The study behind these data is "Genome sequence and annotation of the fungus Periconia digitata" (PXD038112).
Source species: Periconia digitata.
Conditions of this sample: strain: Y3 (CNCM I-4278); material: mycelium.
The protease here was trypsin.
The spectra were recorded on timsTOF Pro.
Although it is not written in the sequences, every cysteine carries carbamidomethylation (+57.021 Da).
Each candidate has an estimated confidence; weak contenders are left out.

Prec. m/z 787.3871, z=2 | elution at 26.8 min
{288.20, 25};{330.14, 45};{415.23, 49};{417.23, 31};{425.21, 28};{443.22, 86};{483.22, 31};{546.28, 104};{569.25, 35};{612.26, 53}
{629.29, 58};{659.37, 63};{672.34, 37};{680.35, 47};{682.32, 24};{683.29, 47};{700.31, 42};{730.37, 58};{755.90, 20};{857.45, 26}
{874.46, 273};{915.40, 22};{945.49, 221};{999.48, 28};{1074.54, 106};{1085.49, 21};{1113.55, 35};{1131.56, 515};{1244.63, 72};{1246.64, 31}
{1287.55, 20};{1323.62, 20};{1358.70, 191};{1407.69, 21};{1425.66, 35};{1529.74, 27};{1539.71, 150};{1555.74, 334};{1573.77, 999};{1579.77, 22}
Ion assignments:
288.20	y2
546.28	y4
659.37	y5
874.46	y7
945.49	y8
1074.54	y9
1131.56	y10
1244.63	y11
1358.70	y12
730.37	y13++
330.14	b3
443.22	b4
629.29	b6
700.31	b7
915.40	b9
1113.55	y10-H2O
425.21	b4-H2O
483.22	b5-NH3
612.26	b6-NH3
682.32	b7-H2O
683.29	b7-NH3
415.23	a4
1573.77	precursor
Sequence: NTNLGEASQLEELR
How sure: very high
Mods: none
Elemental formula: C64H108N20O26
Calculated mass: 1572.7744 Da
Intensity explained: 78%
Bonds covered: 10 of 13
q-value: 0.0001
From protein: XPG-I domain-containing protein (PDIGIT_LOCUS14459, A0A9W4USB8)
Position in protein: 9-22
Taxon: Periconia digitata
Cleavage: one end was not made by the enzyme